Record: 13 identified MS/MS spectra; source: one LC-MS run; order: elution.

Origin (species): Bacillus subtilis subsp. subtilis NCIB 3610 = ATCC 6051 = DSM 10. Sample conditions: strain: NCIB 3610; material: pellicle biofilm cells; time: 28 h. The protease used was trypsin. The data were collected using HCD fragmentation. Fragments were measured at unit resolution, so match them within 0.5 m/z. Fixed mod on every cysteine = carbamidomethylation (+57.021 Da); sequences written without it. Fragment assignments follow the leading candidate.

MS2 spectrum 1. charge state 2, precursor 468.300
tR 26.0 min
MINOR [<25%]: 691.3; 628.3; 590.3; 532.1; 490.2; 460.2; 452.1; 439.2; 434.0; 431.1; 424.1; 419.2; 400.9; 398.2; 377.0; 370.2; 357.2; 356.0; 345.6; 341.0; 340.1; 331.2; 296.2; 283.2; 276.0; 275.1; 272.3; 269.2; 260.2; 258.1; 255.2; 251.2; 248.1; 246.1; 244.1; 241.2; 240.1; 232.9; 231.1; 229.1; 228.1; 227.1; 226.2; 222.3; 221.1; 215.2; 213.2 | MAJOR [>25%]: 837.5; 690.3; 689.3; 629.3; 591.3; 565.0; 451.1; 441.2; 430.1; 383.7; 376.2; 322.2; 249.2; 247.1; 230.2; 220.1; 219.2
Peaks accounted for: y2 (275.1), y3 (376.2), y5 (590.3), y6 (689.3), b2 (247.1), y2-17 (258.1), b2-18 (229.1), a2 (219.2)
First choice: VFVTITKK
P(correct): 95%
Formula: C45H78N10O11 | Explained intensity: 20% | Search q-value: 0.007 | Protein match: Uncharacterized protein YwpF (ywpF, P94588) | Observed mass: 934.585 Da

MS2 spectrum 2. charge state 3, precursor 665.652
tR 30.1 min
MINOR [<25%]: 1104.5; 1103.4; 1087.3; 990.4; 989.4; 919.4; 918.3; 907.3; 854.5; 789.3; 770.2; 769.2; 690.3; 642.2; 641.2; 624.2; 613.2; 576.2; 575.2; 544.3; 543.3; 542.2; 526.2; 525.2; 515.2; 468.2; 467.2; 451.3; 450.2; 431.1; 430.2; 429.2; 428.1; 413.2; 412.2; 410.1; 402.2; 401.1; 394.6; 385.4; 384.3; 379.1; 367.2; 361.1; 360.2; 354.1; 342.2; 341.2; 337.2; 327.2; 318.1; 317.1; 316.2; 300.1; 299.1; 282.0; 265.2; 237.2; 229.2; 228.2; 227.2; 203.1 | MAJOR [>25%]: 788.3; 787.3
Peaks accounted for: y8 (907.3), y16^2 (854.5), b10 (989.4)
First choice: SSIDALEGESVSEDSKVDK
P(correct): 90%
Formula: C81H135N21O37 | Explained intensity: 2% | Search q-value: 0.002 | Protein match: Teichuronic acid biosynthesis protein TuaF (tuaF, O32269) | Observed mass: 1993.934 Da

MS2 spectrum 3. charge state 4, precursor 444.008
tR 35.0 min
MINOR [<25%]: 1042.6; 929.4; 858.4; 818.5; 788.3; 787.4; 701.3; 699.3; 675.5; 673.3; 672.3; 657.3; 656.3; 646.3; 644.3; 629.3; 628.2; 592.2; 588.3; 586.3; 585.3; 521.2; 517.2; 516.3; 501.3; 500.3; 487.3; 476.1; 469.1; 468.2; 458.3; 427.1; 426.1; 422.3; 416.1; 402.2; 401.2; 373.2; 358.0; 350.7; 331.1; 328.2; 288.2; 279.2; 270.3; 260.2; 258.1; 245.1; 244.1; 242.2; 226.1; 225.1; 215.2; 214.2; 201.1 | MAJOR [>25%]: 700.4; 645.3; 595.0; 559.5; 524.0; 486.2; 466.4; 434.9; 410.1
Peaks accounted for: y2 (260.2), y3 (331.1), y4 (402.2), y6^2 (328.2), y7 (818.5), y8^2 (466.4), y9^2 (524.0), y10^2 (559.5), y11^2 (595.0), y12^2 (644.3), b2 (226.1), b3 (373.2), b4 (486.2), b5 (585.3), b6 (656.3), b4-18 (468.2), b4 isotope (487.3), b5 isotope (586.3), b6 isotope (657.3)
First choice: KPM(+15.99)LVAADIYRPAAIK
P(correct): 99%
Formula: C81H137N21O21S | Explained intensity: 40% | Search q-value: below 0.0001 | Protein match: Signal recognition particle protein (ffh, P37105) | Observed mass: 1772.003 Da

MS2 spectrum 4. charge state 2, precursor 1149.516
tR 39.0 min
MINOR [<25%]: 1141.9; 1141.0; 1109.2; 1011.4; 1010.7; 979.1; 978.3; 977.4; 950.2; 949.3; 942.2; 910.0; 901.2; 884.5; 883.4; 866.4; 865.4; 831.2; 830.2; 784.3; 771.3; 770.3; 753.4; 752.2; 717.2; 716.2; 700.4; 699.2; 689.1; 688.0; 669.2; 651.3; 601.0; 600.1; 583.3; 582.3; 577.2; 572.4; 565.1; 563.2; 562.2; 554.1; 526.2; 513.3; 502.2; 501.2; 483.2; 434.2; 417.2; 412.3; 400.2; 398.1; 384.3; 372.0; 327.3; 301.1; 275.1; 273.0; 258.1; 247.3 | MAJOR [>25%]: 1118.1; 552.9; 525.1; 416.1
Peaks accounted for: y5 (577.2), b3 (416.1), b5 (716.2), b6 (830.2), b7 (977.4), b3-18 (398.1), a4 (525.1), y9 or a7 (949.3), b3 isotope (417.2), b6 isotope (831.2)
First choice: FMHHYNFPQFSVGETGPM(+15.99)R
P(correct): 90%
Formula: C104H144N28O28S2 | Explained intensity: 21% | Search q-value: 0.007 | Protein match: Polyribonucleotide nucleotidyltransferase (pnp, P50849) | Observed mass: 2297.017 Da

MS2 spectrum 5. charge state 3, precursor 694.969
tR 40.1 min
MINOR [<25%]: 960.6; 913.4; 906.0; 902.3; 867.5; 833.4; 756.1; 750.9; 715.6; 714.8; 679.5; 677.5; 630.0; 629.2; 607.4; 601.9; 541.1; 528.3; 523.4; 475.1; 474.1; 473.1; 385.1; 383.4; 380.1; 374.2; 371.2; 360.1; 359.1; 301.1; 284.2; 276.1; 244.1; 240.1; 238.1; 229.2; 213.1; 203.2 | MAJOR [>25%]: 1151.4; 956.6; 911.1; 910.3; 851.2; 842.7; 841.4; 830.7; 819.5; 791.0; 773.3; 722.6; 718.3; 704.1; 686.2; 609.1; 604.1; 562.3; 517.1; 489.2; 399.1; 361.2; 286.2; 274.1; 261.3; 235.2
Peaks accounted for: y3 (361.2), y4 (489.2), y5 (604.1), y6 (718.3), y7 (819.5), b2 (203.2), b5 (541.1), b6 (704.1), b7 (851.2), b9 (1151.4), y2-18 (286.2), b6-18 (686.2)
First choice: DSSNHYFWNITNDQGER
P(correct): 99%
Formula: C89H123N27O32 | Explained intensity: 23% | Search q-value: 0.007 | Protein match: Uncharacterized N-acetyltransferase YdgE (ydgE, P96703) | Observed mass: 2081.885 Da

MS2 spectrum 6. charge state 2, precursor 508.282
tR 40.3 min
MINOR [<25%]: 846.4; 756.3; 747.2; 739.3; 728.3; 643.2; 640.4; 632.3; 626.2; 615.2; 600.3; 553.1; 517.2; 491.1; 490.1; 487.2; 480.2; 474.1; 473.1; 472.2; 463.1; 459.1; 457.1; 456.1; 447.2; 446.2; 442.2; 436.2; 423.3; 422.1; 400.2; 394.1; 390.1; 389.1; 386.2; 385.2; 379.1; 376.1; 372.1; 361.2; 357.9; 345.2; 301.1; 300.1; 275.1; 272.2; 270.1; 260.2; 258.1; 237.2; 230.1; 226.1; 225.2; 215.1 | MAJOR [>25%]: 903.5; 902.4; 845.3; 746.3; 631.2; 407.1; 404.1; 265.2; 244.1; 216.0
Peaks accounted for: y2 (260.2), y3 (446.2), y4 (517.2), y5 (631.2), y6 (746.3), y7 (845.3), y7^2 (423.3), y8 (902.4), b3 (270.1), b4 (385.2), b7 (756.3), b6-17 (553.1), b7-17 (739.3), y3 isotope (447.2), y5 isotope (632.3), y6 isotope (747.2), y7 isotope (846.4), y8 isotope (903.5)
First choice: LGVDNAWLK
P(correct): 99%
Formula: C47H74N12O13 | Explained intensity: 41% | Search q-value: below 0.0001 | Protein match: Glycine betaine/carnitine/choline-binding protein OpuCC (opuCC, O32243) | Observed mass: 1014.549 Da

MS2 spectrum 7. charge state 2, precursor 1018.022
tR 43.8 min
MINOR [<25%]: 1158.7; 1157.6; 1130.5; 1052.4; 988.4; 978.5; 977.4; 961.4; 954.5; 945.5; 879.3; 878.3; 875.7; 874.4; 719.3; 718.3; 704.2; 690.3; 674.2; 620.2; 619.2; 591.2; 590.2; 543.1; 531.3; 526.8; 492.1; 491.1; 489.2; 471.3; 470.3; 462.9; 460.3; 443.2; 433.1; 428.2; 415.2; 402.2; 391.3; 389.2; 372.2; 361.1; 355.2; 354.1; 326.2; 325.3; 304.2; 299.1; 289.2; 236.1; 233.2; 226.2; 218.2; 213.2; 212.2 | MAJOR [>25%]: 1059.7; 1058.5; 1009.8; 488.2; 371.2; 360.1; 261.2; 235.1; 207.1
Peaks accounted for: y2 (304.2), y3 (433.1), y6 (704.2), y8 (874.4), y9 (961.4), y10 (1058.5), y11 (1157.6), b2 (226.2), b3 (389.2), b4 (488.2), b5 (619.2), b6 (718.3), b7 (878.3), b8 (977.4), y3-18 (415.2), b3-18 (371.2), b4-18 (470.3), a4 (460.3), a6 (690.3), precursor-17^2 (1009.8), b4 isotope (489.2), b6 isotope (719.3)
First choice: KPYVMVCVPSGITAVEER
P(correct): 99%
Formula: C89H147N23O27S2 | Explained intensity: 41% | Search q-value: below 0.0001 | Protein match: Cell shape-determining protein MreB (mreB, Q01465) | Observed mass: 2034.029 Da

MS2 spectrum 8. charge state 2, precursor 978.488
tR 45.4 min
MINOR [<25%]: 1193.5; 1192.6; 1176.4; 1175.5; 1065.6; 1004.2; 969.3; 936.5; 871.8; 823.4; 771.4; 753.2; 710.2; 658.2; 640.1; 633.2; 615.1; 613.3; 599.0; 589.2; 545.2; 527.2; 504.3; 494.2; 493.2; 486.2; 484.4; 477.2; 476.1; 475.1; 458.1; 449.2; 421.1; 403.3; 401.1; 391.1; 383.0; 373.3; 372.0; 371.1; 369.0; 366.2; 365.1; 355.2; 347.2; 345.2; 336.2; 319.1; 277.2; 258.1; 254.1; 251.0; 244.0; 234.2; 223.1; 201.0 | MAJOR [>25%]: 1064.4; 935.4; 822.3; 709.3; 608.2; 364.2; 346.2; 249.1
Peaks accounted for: y2 (234.2), y3 (365.1), y4 (493.2), y5 (608.2), y6 (709.3), y7 (822.3), y8 (935.4), y9 (1064.4), y10 (1192.6), b2 (201.0), b3 (364.2), b4 (477.2), y4-18 (475.1), y4-17 (476.1), y10-17 (1175.5), b3-18 (346.2), a3 (336.2), a4 (449.2), precursor-18^2 (969.3), y3 isotope (366.2), y4 isotope (494.2), y6 isotope (710.2), y7 isotope (823.4), y8 isotope (936.5), y9 isotope (1065.6), y10-17 isotope (1176.4), y10 isotope (1193.5)
First choice: ISYIGTEQEILTDQMSK
P(correct): 99%
Formula: C84H138N20O31S | Explained intensity: 63% | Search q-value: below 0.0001 | Protein match: Sporulation-killing factor biosynthesis protein SkfC (skfC, O31425) | Observed mass: 1954.961 Da

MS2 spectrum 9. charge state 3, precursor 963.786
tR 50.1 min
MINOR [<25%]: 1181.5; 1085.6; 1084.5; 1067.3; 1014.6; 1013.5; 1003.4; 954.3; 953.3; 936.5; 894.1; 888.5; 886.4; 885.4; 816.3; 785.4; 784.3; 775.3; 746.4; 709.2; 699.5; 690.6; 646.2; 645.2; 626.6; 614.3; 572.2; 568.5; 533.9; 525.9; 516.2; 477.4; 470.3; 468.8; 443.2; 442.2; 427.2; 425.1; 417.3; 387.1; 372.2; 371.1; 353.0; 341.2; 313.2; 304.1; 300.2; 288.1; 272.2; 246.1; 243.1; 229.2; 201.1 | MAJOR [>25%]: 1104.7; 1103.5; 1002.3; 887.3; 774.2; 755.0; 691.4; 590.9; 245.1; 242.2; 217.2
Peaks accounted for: y2 (304.1), y3 (417.3), y4 (516.2), y5 (645.2), y6 (774.2), y7 (887.3), y8 (1002.3), y9 (1103.5), b2 (245.1), b7 (816.3), b8 (953.3), b9^2 (533.9), b13^2 (755.0), b15^2 (894.1), a2 (217.2), y6 isotope (775.3), y7 isotope (888.5), b8 isotope (954.3), y8 isotope (1003.4)
First choice: MLFDTHAHLNAEQYDTDLEEVIER
P(correct): 99%
Formula: C125H189N33O44S | Explained intensity: 43% | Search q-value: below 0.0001 | Protein match: Uncharacterized metal-dependent hydrolase YabD (yabD, P37545) | Observed mass: 2888.336 Da

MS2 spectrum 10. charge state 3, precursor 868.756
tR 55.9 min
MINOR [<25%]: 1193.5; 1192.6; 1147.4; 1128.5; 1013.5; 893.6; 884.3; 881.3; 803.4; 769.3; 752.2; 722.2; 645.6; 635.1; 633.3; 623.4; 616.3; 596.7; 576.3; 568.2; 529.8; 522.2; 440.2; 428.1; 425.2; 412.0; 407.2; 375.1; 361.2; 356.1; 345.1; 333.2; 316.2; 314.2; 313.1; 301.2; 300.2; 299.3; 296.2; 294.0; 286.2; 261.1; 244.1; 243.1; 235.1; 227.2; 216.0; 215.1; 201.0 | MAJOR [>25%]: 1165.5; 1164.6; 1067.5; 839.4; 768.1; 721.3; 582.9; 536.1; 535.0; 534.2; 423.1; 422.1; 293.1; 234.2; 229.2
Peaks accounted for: y6 (839.4), y8 (1067.5), y9 (1164.6), y9^2 (582.9), y19^2 (1128.5), b5 (522.2), b7^2 (361.2), b8 (884.3), b9 (1013.5), b6-17 (633.3), b7 or b13^2 (721.3), y9 isotope (1165.5)
First choice: VHITAQAYENPSEPPMFCMLLR
P(correct): 90%
Formula: C115H178N30O33S3 | Explained intensity: 27% | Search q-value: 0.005 | Protein match: Rqc2 homolog RqcH (rqcH, O34693) | Observed mass: 2603.246 Da

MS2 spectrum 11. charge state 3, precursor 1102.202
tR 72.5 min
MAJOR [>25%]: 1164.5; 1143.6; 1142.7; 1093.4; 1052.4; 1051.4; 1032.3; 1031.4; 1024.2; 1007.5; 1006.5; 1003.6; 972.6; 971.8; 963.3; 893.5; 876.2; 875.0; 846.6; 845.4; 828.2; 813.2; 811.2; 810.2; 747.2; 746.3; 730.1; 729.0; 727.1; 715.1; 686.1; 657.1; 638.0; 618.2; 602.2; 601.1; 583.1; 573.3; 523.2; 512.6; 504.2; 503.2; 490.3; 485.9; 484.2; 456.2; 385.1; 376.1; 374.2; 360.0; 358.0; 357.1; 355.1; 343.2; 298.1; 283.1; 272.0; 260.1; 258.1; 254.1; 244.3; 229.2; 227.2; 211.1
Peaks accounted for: y2 (260.1), y3 (374.2), y4 (503.2), y5 (618.2), y7 (845.4), y8 (1031.4), y17^2 (1052.4), b3 (258.1), b9 (1006.5), y6 or b7 (746.3), b9 isotope (1007.5), y8 isotope (1032.3)
First choice: AEGIFIDEMPVAPIYFYTDTWVQDENLK
P(correct): 90%
Formula: C154H222N32O47S | Explained intensity: 21% | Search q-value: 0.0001 | Protein match: Oligopeptide-binding protein OppA (oppA, P24141) | Observed mass: 3303.584 Da

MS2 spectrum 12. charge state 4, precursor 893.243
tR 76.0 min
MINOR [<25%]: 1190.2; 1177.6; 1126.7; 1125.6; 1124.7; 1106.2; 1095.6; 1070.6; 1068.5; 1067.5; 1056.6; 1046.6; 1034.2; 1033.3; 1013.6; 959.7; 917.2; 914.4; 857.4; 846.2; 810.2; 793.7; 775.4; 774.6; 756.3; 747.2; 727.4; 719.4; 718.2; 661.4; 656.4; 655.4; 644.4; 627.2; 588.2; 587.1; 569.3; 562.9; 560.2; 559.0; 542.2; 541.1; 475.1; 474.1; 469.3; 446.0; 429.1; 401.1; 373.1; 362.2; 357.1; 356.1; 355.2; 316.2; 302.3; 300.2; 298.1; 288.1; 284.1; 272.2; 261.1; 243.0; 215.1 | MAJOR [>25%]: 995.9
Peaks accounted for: y7 (655.4), y8 (756.3), y9 (857.4), y12 (1124.7), y13^2 (627.2), b4 (474.1), b5 (587.1), b5-18 (569.3), y2 or b3 (288.1), y11 or b18^2 (1067.5), b5 isotope (588.2), y7 isotope (656.4)
First choice: TGEWLPAETLDVIREYFIAIKGPLTTPVGGGIR
P(correct): 90%
Formula: C165H261N41O47 | Explained intensity: 23% | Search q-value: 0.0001 | Protein match: Isocitrate dehydrogenase [NADP] (icd, P39126) | Observed mass: 3568.943 Da

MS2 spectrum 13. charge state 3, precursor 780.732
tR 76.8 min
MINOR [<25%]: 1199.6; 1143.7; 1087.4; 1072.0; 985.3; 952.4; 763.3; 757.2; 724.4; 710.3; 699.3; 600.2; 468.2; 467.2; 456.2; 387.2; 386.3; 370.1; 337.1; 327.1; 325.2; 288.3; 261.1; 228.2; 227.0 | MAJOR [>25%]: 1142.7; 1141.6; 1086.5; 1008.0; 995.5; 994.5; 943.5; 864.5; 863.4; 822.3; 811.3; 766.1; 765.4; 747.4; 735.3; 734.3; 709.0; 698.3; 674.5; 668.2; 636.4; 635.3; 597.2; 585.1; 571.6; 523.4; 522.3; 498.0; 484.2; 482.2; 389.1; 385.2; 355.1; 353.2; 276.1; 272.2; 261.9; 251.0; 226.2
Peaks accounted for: y2 (272.2), y3 (385.2), y4 (522.3), y5 (635.3), y6 (734.3), y7 (863.4), y8 (994.5), y9 (1141.6), y9^2 (571.6), y12^2 (765.4), y13^2 (822.3), y17^2 (1072.0), y18^3 (747.4), b3 (327.1), b4 (456.2), b5 (585.1), b6 (698.3), b7 (811.3), b9 (1086.5), b10 (1199.6), b10^2 (600.2), y15^2 or a8 (943.5), y3 isotope (386.3), y4 isotope (523.4), b6 isotope (699.3), y7 isotope (864.5), y8 isotope (995.5), b9 isotope (1087.4), y9 isotope (1142.7)
First choice: TPQEEILCDLFMEVLHLPR
P(correct): 99%
Formula: C104H166N26O31S2 | Explained intensity: 58% | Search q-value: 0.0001 | Protein match: Dimodular nonribosomal peptide synthase (dhbF, P45745) | Observed mass: 2339.174 Da